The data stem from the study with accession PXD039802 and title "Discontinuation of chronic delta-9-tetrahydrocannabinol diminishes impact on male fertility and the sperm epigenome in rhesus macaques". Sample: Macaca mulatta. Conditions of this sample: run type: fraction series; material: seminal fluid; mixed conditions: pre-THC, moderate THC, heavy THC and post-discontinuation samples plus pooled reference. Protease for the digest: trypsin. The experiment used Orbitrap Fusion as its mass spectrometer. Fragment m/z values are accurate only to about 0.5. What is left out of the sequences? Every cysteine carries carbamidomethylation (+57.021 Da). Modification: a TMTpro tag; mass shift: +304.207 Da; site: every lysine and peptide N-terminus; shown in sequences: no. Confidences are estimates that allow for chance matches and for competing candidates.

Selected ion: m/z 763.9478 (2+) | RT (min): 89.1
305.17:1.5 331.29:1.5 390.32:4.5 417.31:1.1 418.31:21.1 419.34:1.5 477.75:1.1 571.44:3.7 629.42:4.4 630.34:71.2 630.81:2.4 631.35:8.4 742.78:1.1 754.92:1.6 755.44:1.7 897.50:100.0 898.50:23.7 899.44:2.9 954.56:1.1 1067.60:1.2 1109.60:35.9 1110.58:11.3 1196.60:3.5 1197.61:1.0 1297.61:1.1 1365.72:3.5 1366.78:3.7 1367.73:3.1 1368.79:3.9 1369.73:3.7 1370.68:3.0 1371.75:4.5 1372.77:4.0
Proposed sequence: LPDPNLLEVGR (confident)
PTMs: only the fixed ones | Molecular formula: C62[13C]7H116N16[15N]2O20 | Error: +1.4 ppm | Explained intensity: 82% | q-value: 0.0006 | Observed mass: 1525.881 Da
Assignments:
- 331.29: y3 +VGR
- 897.50: y8
- 1109.60: y10 +PD
- 418.31: b1 +L
- 630.34: b3 +PD
- 954.56: b6 +PNL
- 1067.60: b7 +L
- 1196.60: b8 +E
- 390.32: a1
- 419.34: b1 isotope
- 898.50: y8 isotope
- 1110.58: y10 isotope
- 1197.61: b8 isotope